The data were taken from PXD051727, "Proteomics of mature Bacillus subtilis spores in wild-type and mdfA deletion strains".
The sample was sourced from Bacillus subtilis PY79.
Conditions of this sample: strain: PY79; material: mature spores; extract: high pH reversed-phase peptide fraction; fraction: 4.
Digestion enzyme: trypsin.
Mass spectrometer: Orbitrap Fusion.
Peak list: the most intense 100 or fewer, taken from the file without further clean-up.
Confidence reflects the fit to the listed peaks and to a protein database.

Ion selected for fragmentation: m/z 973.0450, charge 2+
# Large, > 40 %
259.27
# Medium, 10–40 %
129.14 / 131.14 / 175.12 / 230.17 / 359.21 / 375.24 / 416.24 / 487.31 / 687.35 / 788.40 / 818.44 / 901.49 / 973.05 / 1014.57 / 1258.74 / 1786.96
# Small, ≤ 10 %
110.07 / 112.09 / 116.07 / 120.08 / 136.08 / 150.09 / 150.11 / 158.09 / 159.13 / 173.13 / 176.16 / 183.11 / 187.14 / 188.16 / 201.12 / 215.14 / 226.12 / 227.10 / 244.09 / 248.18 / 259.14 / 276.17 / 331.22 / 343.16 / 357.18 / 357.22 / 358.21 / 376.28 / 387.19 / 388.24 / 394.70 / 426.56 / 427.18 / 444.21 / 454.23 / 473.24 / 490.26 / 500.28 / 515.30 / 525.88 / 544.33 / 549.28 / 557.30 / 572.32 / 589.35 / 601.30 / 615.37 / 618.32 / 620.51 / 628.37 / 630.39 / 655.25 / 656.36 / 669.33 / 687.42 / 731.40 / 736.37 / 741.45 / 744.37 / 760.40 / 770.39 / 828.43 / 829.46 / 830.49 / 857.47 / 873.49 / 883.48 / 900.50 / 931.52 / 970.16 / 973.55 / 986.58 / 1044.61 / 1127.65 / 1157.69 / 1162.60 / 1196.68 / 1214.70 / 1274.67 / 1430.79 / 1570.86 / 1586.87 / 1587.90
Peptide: [TMT6plex]-EGVGDTLLISLQDVTR
ID confidence: 99%
Mods: a TMT 6/10/11-plex tag on the N-terminus
Elemental formula: C81[13C]4H146N21[15N]O29
Calculated monoisotopic mass: 1944.0731 Da
Precursor error: +1.2 ppm
Protein: Putative tRNA-binding protein YtpR (ytpR, O34943)
Protein positions: 8-23
Taxon: Bacillus subtilis
Measured neutral mass: 1944.075 Da
Order not shown by the fragments: none
Ions assigned: 112.09 Imm-R-NH3, 129.14 tag reporter, 131.14 tag reporter, 158.09 y1-NH3, 173.13 internal IS-CO, 175.12 y1, 183.11 internal IS-H2O, 187.14 internal TL-CO, 201.12 internal IS, 215.14 internal TL, 230.17 intact tag, 244.09 internal QD, 259.14 y2-NH3, 276.17 y2, 331.22 a1, 343.16 internal QDV, 357.18 internal LQD, 357.22 y3-H2O, 358.21 y3-NH3, 359.21 b1, 375.24 y3, 387.19 internal GDTL, 388.24 a2, 416.24 b2, 444.21 internal SLQD, 473.24 y4-NH3, 487.31 a3, 490.26 y4, 515.30 b3, 544.33 a4, 572.32 b4, 618.32 y5, 687.35 b5, 731.40 y6, 760.40 a6, 770.39 b6-H2O, 788.40 b6, 818.44 y7, 873.49 a7, 883.48 b7-H2O, 901.49 b7, 931.52 y8, 973.05 parent²⁺, 973.55 parent²⁺ 13C, 986.58 a8, 1014.57 b8, 1044.61 y9, 1127.65 b9, 1157.69 y10, 1196.68 b10-H2O, 1258.74 y11, 1430.79 y13, 1570.86 b13, 1586.87 y15